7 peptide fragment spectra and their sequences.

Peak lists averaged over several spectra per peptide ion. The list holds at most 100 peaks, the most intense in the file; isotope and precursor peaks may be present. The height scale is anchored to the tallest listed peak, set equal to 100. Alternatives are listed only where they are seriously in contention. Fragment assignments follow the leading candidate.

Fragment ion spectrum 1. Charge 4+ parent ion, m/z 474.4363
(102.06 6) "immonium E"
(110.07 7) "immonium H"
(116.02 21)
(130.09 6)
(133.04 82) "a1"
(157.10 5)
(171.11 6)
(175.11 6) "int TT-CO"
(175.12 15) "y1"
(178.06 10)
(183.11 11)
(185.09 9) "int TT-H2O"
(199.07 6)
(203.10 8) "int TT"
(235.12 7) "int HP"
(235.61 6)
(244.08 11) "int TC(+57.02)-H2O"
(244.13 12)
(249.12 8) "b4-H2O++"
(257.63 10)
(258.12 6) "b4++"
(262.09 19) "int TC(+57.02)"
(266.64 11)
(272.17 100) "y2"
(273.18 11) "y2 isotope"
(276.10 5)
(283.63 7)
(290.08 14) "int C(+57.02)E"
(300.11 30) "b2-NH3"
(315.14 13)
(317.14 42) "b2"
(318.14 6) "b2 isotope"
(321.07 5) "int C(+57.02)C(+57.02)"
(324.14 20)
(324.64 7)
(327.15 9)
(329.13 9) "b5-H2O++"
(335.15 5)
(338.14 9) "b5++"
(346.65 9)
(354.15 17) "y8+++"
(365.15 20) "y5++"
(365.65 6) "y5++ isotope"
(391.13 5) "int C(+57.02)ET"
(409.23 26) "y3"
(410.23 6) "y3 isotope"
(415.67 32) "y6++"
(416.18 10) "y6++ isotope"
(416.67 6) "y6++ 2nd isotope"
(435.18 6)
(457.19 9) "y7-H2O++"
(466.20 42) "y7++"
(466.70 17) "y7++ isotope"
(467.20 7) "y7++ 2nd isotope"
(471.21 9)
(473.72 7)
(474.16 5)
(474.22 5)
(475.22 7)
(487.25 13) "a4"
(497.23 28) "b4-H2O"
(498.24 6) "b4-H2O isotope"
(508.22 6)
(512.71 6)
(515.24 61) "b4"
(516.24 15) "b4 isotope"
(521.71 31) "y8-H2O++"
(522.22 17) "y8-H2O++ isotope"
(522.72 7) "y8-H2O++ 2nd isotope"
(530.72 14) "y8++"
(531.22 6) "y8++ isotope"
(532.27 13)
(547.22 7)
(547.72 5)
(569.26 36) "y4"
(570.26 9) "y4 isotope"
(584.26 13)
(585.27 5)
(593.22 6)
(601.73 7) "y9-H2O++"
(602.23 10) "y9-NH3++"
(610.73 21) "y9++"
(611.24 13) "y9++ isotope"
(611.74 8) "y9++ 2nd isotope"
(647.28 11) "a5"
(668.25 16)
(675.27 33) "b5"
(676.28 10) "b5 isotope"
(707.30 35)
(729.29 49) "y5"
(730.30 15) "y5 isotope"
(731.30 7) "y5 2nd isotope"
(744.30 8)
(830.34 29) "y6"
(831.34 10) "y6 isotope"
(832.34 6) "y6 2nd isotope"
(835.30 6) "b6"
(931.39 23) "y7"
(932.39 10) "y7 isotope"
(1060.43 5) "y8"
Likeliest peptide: C(+57.02)RPTC(+57.02)C(+57.02)ETTC(+57.02)C(+57.02)HPR, 99%

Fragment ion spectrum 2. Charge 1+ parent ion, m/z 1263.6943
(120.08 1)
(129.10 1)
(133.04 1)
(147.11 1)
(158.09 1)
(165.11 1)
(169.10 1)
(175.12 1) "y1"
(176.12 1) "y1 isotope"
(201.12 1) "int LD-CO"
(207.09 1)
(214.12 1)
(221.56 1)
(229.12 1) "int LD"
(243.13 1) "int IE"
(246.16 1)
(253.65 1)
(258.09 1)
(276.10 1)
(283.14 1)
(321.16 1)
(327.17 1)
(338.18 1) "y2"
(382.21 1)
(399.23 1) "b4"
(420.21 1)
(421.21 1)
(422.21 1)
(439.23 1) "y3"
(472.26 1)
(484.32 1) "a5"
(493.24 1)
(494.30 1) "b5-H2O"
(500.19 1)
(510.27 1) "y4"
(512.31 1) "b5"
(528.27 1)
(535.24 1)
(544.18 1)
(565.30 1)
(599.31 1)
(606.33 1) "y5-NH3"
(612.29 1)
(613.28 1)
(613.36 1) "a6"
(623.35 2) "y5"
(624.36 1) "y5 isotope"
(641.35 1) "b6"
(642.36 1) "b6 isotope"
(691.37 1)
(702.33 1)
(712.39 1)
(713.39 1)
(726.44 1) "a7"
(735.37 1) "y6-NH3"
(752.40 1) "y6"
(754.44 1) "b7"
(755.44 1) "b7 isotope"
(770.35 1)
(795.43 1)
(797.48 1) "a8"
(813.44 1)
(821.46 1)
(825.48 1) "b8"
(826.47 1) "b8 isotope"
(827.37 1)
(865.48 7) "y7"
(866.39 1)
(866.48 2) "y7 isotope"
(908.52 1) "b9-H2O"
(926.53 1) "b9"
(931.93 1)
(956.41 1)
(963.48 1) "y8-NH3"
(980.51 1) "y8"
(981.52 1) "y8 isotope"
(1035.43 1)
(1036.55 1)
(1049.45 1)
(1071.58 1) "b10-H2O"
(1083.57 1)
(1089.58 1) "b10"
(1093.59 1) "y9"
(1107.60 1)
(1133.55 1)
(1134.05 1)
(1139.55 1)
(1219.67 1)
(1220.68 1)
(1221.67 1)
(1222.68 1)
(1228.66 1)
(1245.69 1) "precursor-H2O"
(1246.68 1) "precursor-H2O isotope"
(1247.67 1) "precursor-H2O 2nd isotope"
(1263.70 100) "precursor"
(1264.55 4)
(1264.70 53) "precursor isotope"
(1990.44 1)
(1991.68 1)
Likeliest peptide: LGLDIEIATYR, 99%

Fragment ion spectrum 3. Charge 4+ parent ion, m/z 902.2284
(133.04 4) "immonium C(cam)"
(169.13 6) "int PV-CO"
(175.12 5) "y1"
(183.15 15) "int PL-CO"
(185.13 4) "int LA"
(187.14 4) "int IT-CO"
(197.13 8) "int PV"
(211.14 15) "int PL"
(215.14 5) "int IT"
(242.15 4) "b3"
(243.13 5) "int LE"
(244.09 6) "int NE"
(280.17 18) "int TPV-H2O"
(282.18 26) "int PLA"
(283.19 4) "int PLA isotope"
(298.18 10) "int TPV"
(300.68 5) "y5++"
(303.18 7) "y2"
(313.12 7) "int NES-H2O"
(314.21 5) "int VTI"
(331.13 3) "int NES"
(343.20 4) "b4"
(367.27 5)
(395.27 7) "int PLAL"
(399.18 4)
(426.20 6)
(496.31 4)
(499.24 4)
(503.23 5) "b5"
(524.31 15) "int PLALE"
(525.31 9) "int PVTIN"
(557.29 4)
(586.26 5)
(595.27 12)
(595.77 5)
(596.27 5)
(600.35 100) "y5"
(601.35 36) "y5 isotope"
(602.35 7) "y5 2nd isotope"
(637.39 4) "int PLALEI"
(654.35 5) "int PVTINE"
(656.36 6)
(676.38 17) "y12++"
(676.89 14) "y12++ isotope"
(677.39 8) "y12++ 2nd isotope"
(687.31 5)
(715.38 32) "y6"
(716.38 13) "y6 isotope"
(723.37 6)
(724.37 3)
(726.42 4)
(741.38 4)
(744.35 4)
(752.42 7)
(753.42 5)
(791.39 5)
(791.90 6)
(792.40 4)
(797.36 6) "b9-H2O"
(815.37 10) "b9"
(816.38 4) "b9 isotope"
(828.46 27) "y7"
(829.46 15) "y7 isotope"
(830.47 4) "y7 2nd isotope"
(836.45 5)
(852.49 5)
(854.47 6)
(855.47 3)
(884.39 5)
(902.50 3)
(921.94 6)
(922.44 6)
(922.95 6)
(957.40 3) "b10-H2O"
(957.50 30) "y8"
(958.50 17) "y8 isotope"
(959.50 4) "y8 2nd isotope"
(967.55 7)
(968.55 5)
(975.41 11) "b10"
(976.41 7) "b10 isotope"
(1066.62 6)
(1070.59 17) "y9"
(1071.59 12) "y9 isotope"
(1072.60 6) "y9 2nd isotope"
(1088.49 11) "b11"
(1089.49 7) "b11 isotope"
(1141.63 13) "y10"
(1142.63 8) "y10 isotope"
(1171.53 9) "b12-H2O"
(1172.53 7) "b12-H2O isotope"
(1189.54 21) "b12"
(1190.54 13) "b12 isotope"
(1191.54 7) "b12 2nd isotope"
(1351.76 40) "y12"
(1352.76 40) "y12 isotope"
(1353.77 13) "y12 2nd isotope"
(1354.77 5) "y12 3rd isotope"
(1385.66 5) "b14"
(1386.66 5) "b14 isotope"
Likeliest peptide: LGATC(+57.02)GPSAC(+57.02)ITPVTINESLLVPLALEIDPTVQR, 99%

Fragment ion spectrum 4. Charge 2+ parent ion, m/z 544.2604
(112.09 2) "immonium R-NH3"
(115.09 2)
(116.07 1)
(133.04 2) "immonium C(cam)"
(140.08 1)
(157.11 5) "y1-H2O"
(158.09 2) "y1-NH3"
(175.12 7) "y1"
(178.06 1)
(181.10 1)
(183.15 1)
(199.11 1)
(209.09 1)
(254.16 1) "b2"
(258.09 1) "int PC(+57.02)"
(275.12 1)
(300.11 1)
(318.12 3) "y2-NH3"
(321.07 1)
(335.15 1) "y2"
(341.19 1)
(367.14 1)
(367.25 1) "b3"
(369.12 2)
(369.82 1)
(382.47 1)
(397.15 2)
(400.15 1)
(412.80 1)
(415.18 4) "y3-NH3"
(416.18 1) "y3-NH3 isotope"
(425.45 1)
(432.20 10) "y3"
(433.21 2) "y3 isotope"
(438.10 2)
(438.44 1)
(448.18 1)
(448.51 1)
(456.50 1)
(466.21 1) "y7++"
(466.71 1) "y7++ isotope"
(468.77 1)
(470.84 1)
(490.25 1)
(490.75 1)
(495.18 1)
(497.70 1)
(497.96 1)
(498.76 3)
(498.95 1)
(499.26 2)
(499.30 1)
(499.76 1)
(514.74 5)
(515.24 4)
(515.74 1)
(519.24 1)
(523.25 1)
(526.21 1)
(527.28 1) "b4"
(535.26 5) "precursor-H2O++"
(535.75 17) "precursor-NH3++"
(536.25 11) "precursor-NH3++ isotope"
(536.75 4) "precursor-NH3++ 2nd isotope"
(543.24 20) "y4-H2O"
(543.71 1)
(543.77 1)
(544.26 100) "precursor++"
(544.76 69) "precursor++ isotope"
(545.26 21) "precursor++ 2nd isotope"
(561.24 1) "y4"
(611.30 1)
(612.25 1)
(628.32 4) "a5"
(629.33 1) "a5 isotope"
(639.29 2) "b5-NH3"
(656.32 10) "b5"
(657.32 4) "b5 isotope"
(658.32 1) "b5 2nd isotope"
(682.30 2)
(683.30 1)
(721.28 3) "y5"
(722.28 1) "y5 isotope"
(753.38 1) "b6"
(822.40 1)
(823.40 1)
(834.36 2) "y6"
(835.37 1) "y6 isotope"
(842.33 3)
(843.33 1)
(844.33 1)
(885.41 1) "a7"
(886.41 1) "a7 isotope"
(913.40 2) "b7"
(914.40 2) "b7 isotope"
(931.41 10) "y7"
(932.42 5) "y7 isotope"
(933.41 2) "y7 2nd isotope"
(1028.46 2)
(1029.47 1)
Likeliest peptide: RPIC(+57.02)EPC(+57.02)R, 99%

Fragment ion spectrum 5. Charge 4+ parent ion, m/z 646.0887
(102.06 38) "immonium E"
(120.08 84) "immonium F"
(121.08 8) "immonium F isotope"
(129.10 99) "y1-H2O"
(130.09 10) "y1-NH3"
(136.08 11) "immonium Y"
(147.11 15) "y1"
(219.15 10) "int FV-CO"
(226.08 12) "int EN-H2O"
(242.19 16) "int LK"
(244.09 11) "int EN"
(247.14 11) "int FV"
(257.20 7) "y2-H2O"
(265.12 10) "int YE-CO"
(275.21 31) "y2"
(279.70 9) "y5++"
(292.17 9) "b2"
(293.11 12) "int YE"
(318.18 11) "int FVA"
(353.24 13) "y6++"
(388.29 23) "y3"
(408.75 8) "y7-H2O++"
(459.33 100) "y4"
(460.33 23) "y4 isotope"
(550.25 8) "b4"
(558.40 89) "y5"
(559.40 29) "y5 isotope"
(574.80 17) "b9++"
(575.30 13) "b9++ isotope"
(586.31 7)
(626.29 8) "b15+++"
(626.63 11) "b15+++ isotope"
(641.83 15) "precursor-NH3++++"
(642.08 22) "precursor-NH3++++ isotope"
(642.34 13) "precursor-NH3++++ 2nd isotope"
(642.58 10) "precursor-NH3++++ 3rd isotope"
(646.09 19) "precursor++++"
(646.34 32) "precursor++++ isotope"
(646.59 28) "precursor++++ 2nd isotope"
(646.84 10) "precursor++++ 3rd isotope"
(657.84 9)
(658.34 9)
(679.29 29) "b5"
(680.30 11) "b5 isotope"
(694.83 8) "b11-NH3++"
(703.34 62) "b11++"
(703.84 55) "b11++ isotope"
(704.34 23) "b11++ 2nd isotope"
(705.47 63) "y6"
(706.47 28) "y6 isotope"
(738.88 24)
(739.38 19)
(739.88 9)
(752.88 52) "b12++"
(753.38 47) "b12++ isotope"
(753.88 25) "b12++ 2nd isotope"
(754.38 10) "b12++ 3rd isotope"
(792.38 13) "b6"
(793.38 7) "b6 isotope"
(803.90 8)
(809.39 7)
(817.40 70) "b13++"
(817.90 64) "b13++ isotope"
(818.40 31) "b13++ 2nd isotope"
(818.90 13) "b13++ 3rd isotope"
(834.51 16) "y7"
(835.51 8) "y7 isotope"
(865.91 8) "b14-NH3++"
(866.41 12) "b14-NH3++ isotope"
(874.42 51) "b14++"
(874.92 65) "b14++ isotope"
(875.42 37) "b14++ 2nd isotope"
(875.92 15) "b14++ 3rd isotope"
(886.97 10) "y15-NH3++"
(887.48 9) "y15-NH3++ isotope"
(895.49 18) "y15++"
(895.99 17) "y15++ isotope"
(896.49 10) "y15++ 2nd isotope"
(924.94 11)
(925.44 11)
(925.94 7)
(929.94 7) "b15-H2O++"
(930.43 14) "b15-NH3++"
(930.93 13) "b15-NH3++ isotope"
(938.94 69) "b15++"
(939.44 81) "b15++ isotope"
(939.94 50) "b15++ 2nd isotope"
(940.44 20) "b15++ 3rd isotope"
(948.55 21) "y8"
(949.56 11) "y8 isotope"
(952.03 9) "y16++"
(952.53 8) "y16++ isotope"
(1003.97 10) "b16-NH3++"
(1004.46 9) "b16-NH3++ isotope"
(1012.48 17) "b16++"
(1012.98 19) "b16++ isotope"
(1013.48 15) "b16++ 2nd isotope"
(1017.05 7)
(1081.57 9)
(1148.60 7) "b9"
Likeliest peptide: KYEEELSLRPC(+57.02)VENEFVALKK, 99%

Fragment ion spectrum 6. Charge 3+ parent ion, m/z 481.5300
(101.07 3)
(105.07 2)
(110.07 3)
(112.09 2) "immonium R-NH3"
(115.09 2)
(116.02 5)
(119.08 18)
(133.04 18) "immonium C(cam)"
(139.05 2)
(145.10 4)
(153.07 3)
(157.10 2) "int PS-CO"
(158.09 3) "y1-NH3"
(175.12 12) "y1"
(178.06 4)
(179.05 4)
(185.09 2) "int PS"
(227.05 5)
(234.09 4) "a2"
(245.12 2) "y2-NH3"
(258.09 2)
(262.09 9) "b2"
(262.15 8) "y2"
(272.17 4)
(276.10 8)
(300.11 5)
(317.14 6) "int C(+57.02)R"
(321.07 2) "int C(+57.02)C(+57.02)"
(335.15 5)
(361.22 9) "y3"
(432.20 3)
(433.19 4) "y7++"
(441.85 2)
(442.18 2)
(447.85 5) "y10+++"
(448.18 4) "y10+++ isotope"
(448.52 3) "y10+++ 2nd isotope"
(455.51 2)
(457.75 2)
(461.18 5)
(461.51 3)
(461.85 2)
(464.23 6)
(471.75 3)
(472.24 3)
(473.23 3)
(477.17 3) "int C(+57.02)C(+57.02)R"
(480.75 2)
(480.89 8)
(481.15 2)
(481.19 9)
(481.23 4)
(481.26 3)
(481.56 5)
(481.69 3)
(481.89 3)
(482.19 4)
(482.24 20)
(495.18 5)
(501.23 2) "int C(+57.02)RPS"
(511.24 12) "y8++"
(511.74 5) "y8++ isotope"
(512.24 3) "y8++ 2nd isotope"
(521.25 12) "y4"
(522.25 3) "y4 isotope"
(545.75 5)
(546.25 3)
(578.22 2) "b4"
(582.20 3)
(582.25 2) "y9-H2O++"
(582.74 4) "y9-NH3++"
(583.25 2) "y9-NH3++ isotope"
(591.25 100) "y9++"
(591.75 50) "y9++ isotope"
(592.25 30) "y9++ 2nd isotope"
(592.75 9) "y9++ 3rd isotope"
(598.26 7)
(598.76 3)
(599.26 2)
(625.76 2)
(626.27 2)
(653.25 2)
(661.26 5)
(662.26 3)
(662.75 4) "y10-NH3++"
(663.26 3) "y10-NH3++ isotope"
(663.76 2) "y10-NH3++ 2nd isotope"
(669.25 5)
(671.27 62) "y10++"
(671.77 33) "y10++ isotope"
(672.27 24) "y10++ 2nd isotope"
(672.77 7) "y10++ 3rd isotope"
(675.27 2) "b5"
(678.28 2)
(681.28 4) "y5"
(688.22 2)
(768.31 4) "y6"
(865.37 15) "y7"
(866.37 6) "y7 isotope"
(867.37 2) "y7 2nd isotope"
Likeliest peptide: TC(+57.02)C(+57.02)RPSC(+57.02)C(+57.02)VSR, 99%

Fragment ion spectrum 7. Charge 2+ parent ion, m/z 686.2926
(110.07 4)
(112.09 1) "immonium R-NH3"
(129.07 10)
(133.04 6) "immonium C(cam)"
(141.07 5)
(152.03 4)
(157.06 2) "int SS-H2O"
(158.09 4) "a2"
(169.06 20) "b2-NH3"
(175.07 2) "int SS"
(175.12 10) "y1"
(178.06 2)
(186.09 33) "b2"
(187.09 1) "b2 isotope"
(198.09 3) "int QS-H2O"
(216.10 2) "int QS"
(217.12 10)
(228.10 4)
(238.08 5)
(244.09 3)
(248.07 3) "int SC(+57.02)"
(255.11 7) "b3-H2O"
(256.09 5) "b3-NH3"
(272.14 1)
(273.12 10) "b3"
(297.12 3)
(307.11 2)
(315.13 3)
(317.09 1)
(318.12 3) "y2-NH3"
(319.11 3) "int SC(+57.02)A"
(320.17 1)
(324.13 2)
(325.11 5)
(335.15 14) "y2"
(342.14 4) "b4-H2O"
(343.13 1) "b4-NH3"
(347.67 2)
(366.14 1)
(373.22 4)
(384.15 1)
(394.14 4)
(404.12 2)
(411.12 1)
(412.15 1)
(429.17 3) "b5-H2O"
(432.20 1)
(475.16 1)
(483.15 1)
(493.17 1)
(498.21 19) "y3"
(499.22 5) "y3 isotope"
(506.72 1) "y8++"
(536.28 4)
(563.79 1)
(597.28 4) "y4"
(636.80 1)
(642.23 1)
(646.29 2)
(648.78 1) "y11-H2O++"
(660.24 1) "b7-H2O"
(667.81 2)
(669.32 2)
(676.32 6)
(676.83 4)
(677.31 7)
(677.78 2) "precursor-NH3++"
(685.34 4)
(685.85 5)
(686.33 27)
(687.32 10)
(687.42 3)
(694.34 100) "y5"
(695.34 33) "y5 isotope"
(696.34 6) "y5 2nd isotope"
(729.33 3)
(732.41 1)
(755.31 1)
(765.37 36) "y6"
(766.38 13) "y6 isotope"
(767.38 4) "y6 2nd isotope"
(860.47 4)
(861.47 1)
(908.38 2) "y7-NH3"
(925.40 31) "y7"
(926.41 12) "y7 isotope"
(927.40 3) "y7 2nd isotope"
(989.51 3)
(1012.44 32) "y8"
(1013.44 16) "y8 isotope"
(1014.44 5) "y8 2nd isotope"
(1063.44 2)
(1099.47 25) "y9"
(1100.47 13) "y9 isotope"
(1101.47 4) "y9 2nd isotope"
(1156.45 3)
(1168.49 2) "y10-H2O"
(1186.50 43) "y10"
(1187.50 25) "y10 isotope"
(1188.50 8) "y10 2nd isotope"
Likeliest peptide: GQSSSC(+57.02)APVYC(+57.02)R, 99%

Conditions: This sample is of Homo sapiens origin. Fragment ions were generated by HCD.